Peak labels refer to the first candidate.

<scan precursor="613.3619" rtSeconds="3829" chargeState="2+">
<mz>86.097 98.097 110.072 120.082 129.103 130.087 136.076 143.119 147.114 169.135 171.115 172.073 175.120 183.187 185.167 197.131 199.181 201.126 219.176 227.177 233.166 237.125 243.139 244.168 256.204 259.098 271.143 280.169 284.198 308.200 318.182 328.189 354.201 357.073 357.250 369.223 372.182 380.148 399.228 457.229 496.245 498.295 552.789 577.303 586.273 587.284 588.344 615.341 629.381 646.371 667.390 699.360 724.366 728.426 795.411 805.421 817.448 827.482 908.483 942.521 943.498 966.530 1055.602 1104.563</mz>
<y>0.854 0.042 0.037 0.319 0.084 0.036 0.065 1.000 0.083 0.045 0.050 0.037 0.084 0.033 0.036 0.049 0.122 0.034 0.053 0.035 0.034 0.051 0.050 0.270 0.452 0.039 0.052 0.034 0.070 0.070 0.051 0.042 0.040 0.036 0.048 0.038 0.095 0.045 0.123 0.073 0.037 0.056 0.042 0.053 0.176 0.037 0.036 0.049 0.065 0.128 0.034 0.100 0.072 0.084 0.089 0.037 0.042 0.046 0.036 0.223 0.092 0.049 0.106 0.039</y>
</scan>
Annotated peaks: 147.11 (y1 +K), 244.17 (y2 +P), 357.25 (y3 +I), 615.34 (y5 +EE), 728.43 (y6 +L), 827.48 (y7 +V), 942.52 (y8 +D), 1055.60 (y9 +L), 171.12 (b1 +[Carbamidomethyl]-I), 284.20 (b2 +L), 399.23 (b3 +D), 498.30 (b4 +V), 129.10 (y1-H2O), 130.09 (y1-NH3), 143.12 (a1), 256.20 (a2), 328.19 (int. LDV), 372.18 (int. LEE), 86.10 (immonium L/I)
Proposed peptide: [Carbamidomethyl]-ILDVLEEIPK (85%)
Formula: C56H96N12O18; Monoisotopic mass: 1224.6966 Da; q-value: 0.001; Protein's organism: Homo sapiens

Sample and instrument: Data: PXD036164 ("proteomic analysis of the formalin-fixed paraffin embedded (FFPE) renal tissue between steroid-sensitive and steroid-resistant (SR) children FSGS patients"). Sampled organism(s): Homo sapiens. The sample: material: kidney biopsy, formalin-fixed paraffin-embedded; clinical group: focal segmental glomerulosclerosis (children). Digested with trypsin. Instrument: Q Exactive HF, HCD.